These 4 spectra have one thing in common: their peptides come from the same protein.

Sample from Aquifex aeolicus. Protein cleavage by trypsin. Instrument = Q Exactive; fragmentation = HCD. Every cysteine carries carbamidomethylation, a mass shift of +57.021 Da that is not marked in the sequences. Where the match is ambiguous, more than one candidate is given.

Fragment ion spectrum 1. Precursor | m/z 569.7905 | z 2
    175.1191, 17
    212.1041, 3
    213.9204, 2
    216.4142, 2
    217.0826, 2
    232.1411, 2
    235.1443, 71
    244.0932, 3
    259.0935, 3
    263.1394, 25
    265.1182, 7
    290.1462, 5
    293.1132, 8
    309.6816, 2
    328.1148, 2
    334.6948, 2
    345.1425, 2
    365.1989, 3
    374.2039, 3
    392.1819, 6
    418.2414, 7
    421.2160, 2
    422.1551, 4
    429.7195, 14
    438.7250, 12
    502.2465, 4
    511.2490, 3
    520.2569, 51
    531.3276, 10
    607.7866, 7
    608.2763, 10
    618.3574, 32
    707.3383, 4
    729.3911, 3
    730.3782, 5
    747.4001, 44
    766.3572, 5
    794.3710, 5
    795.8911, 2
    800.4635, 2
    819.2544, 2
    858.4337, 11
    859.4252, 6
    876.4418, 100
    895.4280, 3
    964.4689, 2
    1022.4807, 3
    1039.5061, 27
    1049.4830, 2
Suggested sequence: VYEESIKDR
Certainty: 99%
Peak identities: {"y1": 175.1191, "internal ES": 217.0826, "a2": 235.1443, "internal EE": 259.0935, "b2": 263.1394, "internal YE-28": 265.1182, "y2": 290.1462, "internal YE": 293.1132, "y5^2+": 309.6816, "y6-18^2+": 365.1989, "y6^2+": 374.2039, "b3": 392.1819, "y3": 418.2414, "internal YEE": 422.1551, "y7-18^2+": 429.7195, "y7^2+": 438.7250, "y8-18^2+": 511.2490, "y8^2+": 520.2569, "y4": 531.3276, "y5": 618.3574, "y6-18": 729.3911, "y6-17": 730.3782, "y6": 747.4001, "y7-18": 858.4337, "y7": 876.4418, "b8": 964.4689, "y8-17": 1022.4807, "y8": 1039.5061}

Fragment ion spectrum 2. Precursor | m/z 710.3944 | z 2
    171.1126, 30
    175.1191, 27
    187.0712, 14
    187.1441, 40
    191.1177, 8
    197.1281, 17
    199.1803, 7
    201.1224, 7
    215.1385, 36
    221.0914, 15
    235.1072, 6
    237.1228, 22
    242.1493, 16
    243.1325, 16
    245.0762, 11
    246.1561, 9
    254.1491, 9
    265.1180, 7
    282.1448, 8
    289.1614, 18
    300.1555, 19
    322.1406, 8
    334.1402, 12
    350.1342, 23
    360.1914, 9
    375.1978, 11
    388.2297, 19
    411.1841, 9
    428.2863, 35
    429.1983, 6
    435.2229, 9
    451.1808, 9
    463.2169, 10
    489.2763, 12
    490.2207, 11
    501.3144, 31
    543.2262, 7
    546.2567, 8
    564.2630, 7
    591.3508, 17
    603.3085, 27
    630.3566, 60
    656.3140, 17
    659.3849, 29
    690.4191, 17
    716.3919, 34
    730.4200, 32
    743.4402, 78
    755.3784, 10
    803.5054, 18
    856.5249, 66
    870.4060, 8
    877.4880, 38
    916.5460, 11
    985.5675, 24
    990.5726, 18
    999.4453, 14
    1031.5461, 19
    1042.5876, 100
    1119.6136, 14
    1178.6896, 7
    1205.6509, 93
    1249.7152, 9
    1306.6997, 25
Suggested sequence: ITYGELLELVNR
Certainty: 99%
Peak identities: {"y1": 175.1191, "a2": 187.1441, "b2-18": 197.1281, "b2": 215.1385, "internal YG": 221.0914, "internal TY-28": 237.1228, "internal EL": 243.1325, "internal TY": 265.1180, "y2": 289.1614, "internal TYG": 322.1406, "internal YGE": 350.1342, "b3-18": 360.1914, "y3": 388.2297, "b4": 435.2229, "internal TYGE": 451.1808, "internal YGEL": 463.2169, "y4": 501.3144, "b5-18": 546.2567, "b5": 564.2630, "y5": 630.3566, "y6": 743.4402, "y7": 856.5249, "y8": 985.5675, "y9": 1042.5876, "y10": 1205.6509, "y11": 1306.6997}
Probably mixed in: EGIELFAGLGSAVR/2 at m/z 709.89, with b2 187.0712, b3 300.1555, b4 429.1983, y5 489.2763, y7 659.3849, y8 730.4200, y9 877.4880, y10 990.5726, y11 1119.6136

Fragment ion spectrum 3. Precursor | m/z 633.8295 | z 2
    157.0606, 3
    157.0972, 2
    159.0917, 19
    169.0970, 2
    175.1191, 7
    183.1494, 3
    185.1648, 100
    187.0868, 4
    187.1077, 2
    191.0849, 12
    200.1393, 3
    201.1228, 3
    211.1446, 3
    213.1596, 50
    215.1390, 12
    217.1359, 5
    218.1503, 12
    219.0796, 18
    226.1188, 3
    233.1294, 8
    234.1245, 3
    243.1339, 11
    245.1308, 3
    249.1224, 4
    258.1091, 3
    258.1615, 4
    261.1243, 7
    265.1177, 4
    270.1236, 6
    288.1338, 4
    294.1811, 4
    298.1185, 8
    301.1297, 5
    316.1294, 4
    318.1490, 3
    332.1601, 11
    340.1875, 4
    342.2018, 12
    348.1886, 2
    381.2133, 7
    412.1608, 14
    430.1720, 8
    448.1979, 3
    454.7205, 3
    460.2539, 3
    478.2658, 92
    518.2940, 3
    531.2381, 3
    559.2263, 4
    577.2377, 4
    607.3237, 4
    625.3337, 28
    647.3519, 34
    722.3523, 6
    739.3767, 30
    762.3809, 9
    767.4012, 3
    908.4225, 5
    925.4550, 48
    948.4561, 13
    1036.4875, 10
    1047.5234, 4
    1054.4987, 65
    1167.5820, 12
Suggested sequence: VLEWNFPYAK
Certainty: 99%
Peak identities: {"imm W": 159.0917, "a2": 185.1648, "y2-18": 200.1393, "y2-17": 201.1228, "b2": 213.1596, "internal LE-28": 215.1390, "y2": 218.1503, "internal PY-28": 233.1294, "internal LE": 243.1339, "internal PY": 261.1243, "internal EW-28": 288.1338, "internal EW-18": 298.1185, "internal WN": 301.1297, "internal EW": 316.1294, "internal PYA": 332.1601, "b3": 342.2018, "y3": 381.2133, "internal EWN-18": 412.1608, "internal EWN": 430.1720, "internal WNF": 448.1979, "y7-17^2+": 454.7205, "y4-18": 460.2539, "y4": 478.2658, "internal EWNF": 577.2377, "y5": 625.3337, "y6-17": 722.3523, "y6": 739.3767, "y7-17": 908.4225, "y7": 925.4550, "y8-18": 1036.4875, "y8": 1054.4987, "y9": 1167.5820}

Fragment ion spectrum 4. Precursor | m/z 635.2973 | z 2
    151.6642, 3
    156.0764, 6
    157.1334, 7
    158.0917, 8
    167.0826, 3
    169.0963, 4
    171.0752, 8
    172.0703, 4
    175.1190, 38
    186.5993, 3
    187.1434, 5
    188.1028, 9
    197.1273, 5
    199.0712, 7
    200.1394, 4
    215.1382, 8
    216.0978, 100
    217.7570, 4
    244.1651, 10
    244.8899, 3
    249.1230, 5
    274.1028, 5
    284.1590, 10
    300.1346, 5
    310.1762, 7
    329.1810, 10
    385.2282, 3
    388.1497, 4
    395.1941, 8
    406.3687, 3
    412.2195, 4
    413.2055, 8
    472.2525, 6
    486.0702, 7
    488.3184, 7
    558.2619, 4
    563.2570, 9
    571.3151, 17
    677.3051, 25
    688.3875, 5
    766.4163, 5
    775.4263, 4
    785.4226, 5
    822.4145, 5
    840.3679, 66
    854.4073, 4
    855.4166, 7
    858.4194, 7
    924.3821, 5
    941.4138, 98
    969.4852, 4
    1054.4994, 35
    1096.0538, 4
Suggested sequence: TNITYNCLDR
Certainty: 99%
Peak identities: {"y1-17": 158.0917, "y1": 175.1190, "internal IT-28": 187.1434, "a2": 188.1028, "internal IT-18": 197.1273, "b2-17": 199.0712, "internal IT": 215.1382, "b2": 216.0978, "b3": 329.1810, "b4-18": 412.2195, "b4-17": 413.2055, "y4": 563.2570, "y5": 677.3051, "y6": 840.3679, "y7-17": 924.3821, "y7": 941.4138, "y8": 1054.4994}

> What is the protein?
Propionate--CoA ligase (acs, O67872).

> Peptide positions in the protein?
VYEESIKDR (34-42), VLEWNFPYAK (62-71), TNITYNCLDR (78-87), ITYGELLELVNR (111-122).

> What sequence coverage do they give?
Out of 510 residues, 41; that is 8%.